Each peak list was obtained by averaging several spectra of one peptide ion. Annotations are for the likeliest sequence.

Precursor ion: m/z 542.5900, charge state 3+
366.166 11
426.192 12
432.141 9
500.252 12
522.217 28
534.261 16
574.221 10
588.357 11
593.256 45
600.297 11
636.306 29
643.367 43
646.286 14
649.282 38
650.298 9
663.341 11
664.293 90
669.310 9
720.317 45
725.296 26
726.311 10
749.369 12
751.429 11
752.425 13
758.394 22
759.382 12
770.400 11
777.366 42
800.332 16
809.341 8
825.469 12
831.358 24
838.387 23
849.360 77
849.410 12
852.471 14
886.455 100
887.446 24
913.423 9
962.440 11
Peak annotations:
mz,ion
426.192,PEGAA internal
432.141,DW(+15.99)N internal
522.217,b5
534.261,y4
593.256,b6
636.306,a7
646.286,b7-H2O
649.282,y5
664.293,b7
720.317,y6
777.366,b8
849.360,y7
962.440,y8
First choice: HTPEGAALEADW(+15.99)NAK
Estimated probability: 0.99
Mods: oxidation on W12; Formula: C70H104N20O25; Bonds covered: 7 of 14; Source protein: Transketolase, chloroplastic (Q7SIC9); Location: 311-325; Order not fixed by the main ion series: H1-G5, W12-K15

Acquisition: The sample is from Zea mays. Fragmentation mode: CID.